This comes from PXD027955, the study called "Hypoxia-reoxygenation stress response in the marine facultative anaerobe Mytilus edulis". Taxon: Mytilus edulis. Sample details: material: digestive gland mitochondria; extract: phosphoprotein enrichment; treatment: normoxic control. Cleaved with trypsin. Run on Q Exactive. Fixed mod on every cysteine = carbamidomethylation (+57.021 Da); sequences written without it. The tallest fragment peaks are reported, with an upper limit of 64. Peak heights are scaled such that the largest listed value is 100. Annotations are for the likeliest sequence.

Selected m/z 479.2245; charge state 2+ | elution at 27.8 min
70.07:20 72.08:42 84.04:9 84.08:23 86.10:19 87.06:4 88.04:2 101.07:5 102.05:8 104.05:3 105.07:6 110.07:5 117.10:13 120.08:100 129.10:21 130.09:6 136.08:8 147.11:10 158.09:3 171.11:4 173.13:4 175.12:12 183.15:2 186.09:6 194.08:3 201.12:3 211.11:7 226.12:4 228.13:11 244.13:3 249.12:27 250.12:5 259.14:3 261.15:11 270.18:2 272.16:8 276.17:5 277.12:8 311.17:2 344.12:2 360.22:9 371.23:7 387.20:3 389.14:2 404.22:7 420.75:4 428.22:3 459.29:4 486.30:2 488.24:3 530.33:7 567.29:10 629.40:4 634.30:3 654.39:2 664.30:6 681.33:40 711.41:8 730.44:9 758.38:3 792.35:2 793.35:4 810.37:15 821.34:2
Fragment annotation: 175.12 -> y1, 276.17 -> y2, 404.22 -> y3, 567.29 -> y4, 681.33 -> y5, 810.37 -> y6, 277.12 -> b2, 158.09 -> y1-17, 259.14 -> y2-17, 387.20 -> y3-17, 664.30 -> y5-17, 792.35 -> y6-18, 249.12 -> a2, 84.04 -> imm E-18, 87.06 -> imm N, 101.07 -> imm Q, 102.05 -> imm E, 120.08 -> imm F, 136.08 -> imm Y
Best candidate: FENYQTR
Posterior probability: 99%
Formula: C42H60N12O14 | Error: -0.8 ppm | Taxon: Mytilus edulis | Observed mass: 956.434 Da | Order taken from the database: none